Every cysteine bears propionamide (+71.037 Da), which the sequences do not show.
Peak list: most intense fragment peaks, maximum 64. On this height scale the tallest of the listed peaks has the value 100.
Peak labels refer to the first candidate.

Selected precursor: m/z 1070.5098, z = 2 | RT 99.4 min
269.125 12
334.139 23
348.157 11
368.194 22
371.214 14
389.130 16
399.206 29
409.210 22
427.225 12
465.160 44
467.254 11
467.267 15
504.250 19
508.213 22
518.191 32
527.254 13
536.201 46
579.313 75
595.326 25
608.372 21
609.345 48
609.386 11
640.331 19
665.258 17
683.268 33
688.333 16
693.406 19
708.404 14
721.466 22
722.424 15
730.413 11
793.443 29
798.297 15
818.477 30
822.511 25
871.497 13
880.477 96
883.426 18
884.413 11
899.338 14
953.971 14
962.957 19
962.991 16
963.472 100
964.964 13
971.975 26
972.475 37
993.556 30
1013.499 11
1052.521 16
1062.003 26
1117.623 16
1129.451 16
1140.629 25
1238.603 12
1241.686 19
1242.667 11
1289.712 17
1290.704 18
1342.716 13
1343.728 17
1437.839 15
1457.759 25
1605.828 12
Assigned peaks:
y_3 +DFK 409.210
y_5 +GI 579.313
y_7 +TI 793.443
y_8 +S 880.477
y_9 +I 993.556
y_10 +F 1140.629
y_11 +T 1241.686
y_12 +T 1342.716
y_13 +N(deam) 1457.759
b_4 465.160
b_5 +A 536.201
b_6 +F 683.268
b_7 +N(deam) 798.297
b_8 +T 899.338
b_5-H2O 518.191
b_6-H2O 665.258
b_10-H2O 1129.451
p-NH3++ 1062.003
int(DAF) 334.139
int(SDDA) 389.130
y_12 isotope 1343.728
Possible identities:
1. FSDDAFN(deam)TTFISTIGIDFK (98%)
Formula: C99H142N20O33
Bond coverage: 11 of 18
Source protein: Ras-related protein Rab-10 (RAB10, P61026)
Residues: 29-47
Organism: Homo sapiens
Observed mass: 2139.005 Da

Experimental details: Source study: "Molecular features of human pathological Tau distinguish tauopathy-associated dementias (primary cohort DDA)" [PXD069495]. The sample was sourced from Homo sapiens. The sample: material: cerebral cortex; clinical group: Alzheimer disease; extract: sarkosyl-insoluble fraction. The protease here was trypsin. Spectra from timsTOF Pro.